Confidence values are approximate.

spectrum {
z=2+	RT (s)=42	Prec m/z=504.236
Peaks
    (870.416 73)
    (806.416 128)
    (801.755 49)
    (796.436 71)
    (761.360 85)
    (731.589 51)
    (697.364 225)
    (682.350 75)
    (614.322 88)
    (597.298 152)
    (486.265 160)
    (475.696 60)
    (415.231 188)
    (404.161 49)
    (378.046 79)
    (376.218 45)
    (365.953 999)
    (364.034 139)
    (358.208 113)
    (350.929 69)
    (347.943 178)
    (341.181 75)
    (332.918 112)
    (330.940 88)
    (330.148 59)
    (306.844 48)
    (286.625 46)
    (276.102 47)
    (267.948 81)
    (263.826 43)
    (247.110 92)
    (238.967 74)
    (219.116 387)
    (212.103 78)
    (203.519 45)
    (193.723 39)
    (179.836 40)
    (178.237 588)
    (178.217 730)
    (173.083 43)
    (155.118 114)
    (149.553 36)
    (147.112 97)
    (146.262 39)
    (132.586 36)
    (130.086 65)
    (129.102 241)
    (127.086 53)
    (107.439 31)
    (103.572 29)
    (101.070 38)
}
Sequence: M[Oxidation]VM[Oxidation]QAGPNK [very high, 99%]
Formula: C40H70N12O14S2 | Backbone bonds with an ion: 6 of 8 | Observed mass: 1006.457 Da | Stretches of unproven order: M1-V2, P7-N8
Peak assignments:
147.112 → y1
358.208 → y3
415.231 → y4
486.265 → y5
614.322 → y6
761.360 → y7
247.110 → b2
129.102 → y1-H2O
130.086 → y1-NH3
341.181 → y3-NH3
597.298 → y6-NH3
697.364 → y7-CH4SO
330.148 → b3-CH4SO
219.116 → a2
404.161 → internal M[Oxidation]QAG
101.070 → immonium Q

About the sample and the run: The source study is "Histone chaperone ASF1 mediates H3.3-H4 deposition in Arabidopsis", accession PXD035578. The sample was sourced from Arabidopsis thaliana. The sample: strain: Col-0; method: IP-MS, 140 min gradient, Orbitrap. For digestion, trypsin was used. Fragmentation by HCD.